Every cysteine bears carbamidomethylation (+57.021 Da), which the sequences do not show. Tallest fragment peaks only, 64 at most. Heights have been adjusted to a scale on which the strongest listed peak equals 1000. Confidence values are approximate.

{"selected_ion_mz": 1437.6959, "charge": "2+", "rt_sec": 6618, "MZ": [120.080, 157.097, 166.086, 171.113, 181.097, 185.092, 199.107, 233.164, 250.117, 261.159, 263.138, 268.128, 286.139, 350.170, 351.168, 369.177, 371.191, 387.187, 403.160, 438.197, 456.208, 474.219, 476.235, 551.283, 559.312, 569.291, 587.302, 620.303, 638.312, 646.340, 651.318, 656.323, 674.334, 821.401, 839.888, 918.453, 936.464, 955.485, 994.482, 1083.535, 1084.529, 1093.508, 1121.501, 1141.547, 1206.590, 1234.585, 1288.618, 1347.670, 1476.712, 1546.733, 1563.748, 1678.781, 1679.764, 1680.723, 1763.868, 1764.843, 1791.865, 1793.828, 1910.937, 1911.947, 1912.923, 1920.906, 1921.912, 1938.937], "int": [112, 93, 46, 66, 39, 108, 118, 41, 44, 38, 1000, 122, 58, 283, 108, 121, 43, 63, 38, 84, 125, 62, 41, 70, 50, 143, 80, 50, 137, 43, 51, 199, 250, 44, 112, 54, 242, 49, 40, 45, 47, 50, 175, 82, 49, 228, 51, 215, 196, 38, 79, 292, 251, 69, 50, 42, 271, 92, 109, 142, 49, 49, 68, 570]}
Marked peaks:
y1 +F: 166.086
y2 +P: 263.138
y3 +S: 350.170
y9: 936.464
y10 +F: 1083.535
b2 +LF: 261.159
b5 +DQF: 651.318
b9: 1121.501
b10 +L: 1234.585
b11 +L: 1347.670
b12 +E: 1476.712
b13 +S: 1563.748
b14 +D: 1678.781
b14^2: 839.888
b15 +L: 1791.865
b16 +F: 1938.937
y8-18: 821.401
y9-18: 918.453
b16-18: 1920.906
b16-17: 1921.912
a2: 233.164
a9: 1093.508
a10: 1206.590
a15: 1763.868
a16: 1910.937
SP-28 internal: 157.097
PT-28 internal: 171.113
PT-18 internal: 181.097
SP internal: 185.092
PT internal: 199.107
PTS-18 internal: 268.128
PTS internal: 286.139
PTST internal: 387.187
PTSTS internal: 474.219
PTSTSL internal: 587.302
imm F: 120.080
y10+i: 1084.529
a16+i: 1911.947
Peptide candidates:
#1 LFDQFFGEHLLESDLFPTSTSLSPF [99%]
Molecular formula: C136H192N28O41; Calculated monoisotopic mass: 2873.3800 Da; Explained intensity: 70%; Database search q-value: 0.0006; Protein match: Alpha-crystallin B chain (CRYAB, P02511); Taxon: Homo sapiens; Order not fixed by the main ion series: L1-F2, D3-F5, F6-H9, P17-L22

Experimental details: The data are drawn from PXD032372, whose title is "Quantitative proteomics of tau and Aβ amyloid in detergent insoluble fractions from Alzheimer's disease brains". Derived from Homo sapiens. The sample: material: frontal cortex; clinical group: Alzheimer's disease. Proteins were digested with trypsin. Spectra were recorded on Orbitrap Eclipse using HCD fragmentation.